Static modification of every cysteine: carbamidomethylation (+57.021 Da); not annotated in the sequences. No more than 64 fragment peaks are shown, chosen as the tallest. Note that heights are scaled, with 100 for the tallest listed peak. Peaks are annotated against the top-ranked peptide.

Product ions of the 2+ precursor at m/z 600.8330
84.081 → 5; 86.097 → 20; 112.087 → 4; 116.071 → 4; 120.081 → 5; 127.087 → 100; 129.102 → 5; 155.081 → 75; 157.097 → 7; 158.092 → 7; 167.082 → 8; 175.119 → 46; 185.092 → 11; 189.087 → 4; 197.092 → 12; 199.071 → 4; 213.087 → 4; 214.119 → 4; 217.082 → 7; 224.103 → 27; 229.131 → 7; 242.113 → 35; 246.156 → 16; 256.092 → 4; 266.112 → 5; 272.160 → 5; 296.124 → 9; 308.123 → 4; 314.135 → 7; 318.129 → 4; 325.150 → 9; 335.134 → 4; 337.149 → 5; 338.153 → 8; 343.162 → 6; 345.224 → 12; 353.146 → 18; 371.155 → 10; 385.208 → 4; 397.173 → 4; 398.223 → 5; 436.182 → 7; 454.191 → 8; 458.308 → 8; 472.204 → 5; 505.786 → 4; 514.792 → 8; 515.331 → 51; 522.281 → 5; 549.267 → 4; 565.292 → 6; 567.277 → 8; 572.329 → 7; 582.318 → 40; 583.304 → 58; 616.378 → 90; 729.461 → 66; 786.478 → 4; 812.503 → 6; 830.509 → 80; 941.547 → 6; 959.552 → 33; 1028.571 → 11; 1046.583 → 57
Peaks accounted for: 175.119 (y1) | 246.156 (y2) | 345.224 (y3) | 458.308 (y4) | 515.331 (y5) | 616.378 (y6) | 729.461 (y7) | 830.509 (y8) | 959.552 (y9) | 1046.583 (y10) | 155.081 (b2) | 242.113 (b3) | 371.155 (b4) | 472.204 (b5) | 158.092 (y1-17) | 229.131 (y2-17) | 812.503 (y8-18) | 941.547 (y9-18) | 1028.571 (y10-18) | 514.792 (y10-18(2+)) | 224.103 (b3-18) | 353.146 (b4-18) | 454.191 (b5-18) | 567.277 (b6-18) | 127.087 (a2) | 214.119 (a3) | 343.162 (a4) | 157.097 (int PS-28) | 167.082 (int PS-18) | 185.092 (int PS) | 189.087 (int SE-28) | 199.071 (int SE-18) | 217.082 (int SE) | 272.160 (int LTG) | 296.124 (int PSE-18) | 314.135 (int PSE) | 318.129 (int SET) | 86.097 (immonium L/I) | 112.087 (immonium R-17)
Possible peptides:
1) GPSETLTGLVAR: very high
Modifications: none | Chemical formula: C51H89N15O18 | Monoisotopic mass: 1199.6510 Da | Precursor error: +0.4 ppm | Share of listed intensity explained: 80% | Bonds covered: 10 of 11 | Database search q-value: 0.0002

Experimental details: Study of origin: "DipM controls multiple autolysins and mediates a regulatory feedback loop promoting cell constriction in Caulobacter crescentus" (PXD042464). The sample was taken from Caulobacter vibrioides. The sample: strain: NA1000 derivative; material: cells; extract: anti-FLAG co-immunoprecipitation after formaldehyde crosslinking. Digestion enzyme: trypsin. Spectra were recorded on Q Exactive Plus using HCD fragmentation.